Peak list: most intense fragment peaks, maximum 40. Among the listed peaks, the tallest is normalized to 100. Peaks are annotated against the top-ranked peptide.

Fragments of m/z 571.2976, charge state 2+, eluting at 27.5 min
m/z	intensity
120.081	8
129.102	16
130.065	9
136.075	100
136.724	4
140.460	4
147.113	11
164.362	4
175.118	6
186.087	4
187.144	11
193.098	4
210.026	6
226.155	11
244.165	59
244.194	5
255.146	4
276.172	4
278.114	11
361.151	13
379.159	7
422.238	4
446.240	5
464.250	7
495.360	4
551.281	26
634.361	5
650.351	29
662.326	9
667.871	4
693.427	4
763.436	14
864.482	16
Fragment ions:
y1-H2O 129.10
imm(Y) 136.08
y1 147.11
y2-H2O 226.16
y2 244.17
b3 278.11
b4-H2O 361.15
b4 379.16
y4-H2O 446.24
y4 464.25
y5 551.28
y6 650.35
y7 763.44
y8 864.48
Ranked matches:
1. GGYTLVSGYPK - firm, 99%
Modifications: none
Monoisotopic mass: 1140.5815 Da
Precursor mass error: -0.8 ppm
Explained intensity: 76%
Bond coverage: 7 of 10
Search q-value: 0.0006
Observed mass: 1140.581 Da

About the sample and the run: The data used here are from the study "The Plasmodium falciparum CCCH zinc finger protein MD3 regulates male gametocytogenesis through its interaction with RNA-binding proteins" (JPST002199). The sample: organism: Plasmodium falciparum. Proteolysis was carried out with trypsin. Frag. method: HCD.